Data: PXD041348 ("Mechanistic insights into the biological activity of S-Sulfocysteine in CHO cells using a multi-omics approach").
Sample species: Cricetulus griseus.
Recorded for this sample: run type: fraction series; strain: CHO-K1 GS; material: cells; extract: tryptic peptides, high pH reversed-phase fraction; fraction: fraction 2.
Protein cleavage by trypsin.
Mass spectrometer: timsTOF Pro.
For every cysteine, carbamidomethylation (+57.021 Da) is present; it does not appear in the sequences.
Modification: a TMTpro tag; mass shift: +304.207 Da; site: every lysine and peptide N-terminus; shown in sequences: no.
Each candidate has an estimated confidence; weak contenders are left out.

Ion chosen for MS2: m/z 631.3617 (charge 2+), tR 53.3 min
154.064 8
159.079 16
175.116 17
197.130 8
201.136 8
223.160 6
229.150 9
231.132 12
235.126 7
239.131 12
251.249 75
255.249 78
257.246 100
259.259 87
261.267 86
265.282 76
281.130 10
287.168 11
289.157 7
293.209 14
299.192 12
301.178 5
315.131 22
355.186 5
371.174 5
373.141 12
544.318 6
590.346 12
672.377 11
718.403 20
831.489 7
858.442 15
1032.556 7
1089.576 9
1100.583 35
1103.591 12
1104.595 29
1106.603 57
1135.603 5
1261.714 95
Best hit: VGEQLQQR
Match probability: 0.90
Molecular formula: C47[13C]7H93N15[15N]2O17; Precursor mass error: -1.8 ppm; Explained intensity: 18%; Bonds covered: 5 of 7; Residues the ladder does not order: G2-E3
Fragment matches:
| m/z | ion |
|---|---|
| 1261.714 | precursor |
| 718.403 | b4 |
| 175.116 | y1 |
| 858.442 | y7 |
| 590.346 | b3 |
| 672.377 | y5 |
| 831.489 | b5 |
| 544.318 | y4 |